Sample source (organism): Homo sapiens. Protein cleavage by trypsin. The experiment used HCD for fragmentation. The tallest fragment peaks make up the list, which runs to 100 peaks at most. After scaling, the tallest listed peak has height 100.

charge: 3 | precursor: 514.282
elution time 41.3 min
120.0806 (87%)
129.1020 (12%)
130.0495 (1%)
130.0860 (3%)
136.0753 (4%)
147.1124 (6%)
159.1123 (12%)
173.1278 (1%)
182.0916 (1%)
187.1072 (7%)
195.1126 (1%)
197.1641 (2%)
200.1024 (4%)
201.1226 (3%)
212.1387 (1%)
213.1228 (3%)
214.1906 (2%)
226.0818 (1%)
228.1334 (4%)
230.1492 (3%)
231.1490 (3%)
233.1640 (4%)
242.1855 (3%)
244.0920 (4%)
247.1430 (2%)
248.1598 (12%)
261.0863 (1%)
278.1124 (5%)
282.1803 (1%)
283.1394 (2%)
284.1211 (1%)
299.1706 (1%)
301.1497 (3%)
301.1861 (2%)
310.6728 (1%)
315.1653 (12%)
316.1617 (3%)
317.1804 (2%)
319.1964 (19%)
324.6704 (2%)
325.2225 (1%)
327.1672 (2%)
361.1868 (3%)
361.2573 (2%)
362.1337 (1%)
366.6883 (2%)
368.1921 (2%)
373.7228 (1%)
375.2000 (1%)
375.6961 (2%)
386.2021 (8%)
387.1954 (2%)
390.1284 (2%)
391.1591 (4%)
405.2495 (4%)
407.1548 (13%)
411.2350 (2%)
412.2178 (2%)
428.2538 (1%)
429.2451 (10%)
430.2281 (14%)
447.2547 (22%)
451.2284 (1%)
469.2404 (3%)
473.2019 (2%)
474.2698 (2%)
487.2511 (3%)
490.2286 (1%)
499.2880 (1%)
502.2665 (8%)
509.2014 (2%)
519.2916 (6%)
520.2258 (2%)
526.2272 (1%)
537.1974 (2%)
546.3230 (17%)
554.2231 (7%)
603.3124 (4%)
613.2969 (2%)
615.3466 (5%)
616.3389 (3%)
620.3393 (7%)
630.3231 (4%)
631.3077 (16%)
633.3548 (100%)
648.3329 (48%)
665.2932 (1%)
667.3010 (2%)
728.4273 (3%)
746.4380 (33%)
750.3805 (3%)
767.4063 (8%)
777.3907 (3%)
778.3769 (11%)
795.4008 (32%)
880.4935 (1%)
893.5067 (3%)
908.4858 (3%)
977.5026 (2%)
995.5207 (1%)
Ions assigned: immonium F at 120.0806 | y1-H2O at 129.1020 | y1-NH3 at 130.0860 | immonium Y at 136.0753 | y1 at 147.1124 | int SV-CO at 159.1123 | int IS-CO at 173.1278 | int SV at 187.1072 | int QA at 200.1024 | int IS at 201.1226 | a2 at 214.1906 | int NE-H2O at 226.0818 | int VQ at 228.1334 | y2-H2O at 230.1492 | b2 at 242.1855 | int NE at 244.0920 | y2 at 248.1598 | int YN at 278.1124 | int QAT-H2O at 283.1394 | int VQA at 299.1706 | int QAT at 301.1497 | y3-H2O at 301.1861 | int SVQ at 315.1653 | y6 2+ at 317.1804 | y3 at 319.1964 | b5 2+ at 324.6704 | y7 2+ at 373.7228 | int SVQA at 386.2021 | int NEF at 391.1591 | b3 at 405.2495 | int YNE at 407.1548 | y4-H2O at 429.2451 | y4-NH3 at 430.2281 | y4 at 447.2547 | b4-NH3 at 502.2665 | b4 at 519.2916 | y5 at 546.3230 | int YNEF at 554.2231 | b10-NH3 2+ at 603.3124 | y6-H2O at 615.3466 | a5 at 620.3393 | b5-H2O at 630.3231 | b5-NH3 at 631.3077 | y6 at 633.3548 | b5 at 648.3329 | y7-H2O at 728.4273 | y7 at 746.4380 | a6 at 767.4063 | b6-H2O at 777.3907 | b6-NH3 at 778.3769 | b6 at 795.4008 | a7 at 880.4935 | y8 at 893.5067 | b7 at 908.4858 | b8-H2O at 977.5026 | b8 at 995.5207
Suggested sequence: KIYNEFISVQATK 0.99
PTMs: none
Taxon: Homo sapiens
Measured neutral mass: 1539.824 Da
Order not shown by the fragments: K1-I2